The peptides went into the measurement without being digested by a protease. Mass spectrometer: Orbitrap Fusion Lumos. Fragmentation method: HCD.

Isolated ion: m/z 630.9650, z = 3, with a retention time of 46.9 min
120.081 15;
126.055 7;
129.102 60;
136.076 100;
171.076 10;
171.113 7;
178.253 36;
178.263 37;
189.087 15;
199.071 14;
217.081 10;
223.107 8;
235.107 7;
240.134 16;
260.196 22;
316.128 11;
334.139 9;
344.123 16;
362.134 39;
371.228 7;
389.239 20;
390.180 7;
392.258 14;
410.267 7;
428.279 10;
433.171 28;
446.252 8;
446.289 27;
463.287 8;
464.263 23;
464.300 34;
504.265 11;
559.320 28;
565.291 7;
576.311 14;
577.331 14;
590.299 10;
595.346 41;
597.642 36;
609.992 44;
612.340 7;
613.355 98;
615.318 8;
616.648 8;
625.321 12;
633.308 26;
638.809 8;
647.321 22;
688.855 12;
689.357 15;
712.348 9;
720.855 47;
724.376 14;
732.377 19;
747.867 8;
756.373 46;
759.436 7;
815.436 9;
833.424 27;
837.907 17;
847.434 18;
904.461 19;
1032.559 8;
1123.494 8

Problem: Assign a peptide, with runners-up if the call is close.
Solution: ESYAFNM[+15.9949]KATVEDEKL, confident, 99%

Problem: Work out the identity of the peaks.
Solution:
136.076: Y immonium
720.855: y12++
756.373: y13++
362.134: b3-H2O
433.171: b4-H2O
833.424: y7
633.308: y5
260.196: y2
647.321: y11++
389.239: y3
904.461: y8
732.377: y6
837.907: y14++
189.087: a2
120.081: F immonium
689.357: y12-CH4SO++ isotope
724.376: y13-CH4SO++
199.071: b2-H2O
688.855: y12-CH4SO++
504.265: y4
217.081: b2
590.299: y10++
712.348: y12-NH3++
638.809: y11-NH3++
747.867: y13-NH3++
615.318: y11-CH4SO++
1032.559: y9
235.107: internal-YA
390.180: internal-NM[+15.9949]K
371.228: y3-H2O

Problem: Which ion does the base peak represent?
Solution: m/z: 136.076 | Ion: Y immonium | Description: the immonium ion of tyrosine

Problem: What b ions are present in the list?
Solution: b2.

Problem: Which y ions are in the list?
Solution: y2, y3, y4, y5, y6, y7, y8, y9, y10, y11, y12, y13 and y14.

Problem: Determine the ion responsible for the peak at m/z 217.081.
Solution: The peak at m/z 217.081 is the ion b2, which here means the first 2 residues (ES), charge 1+.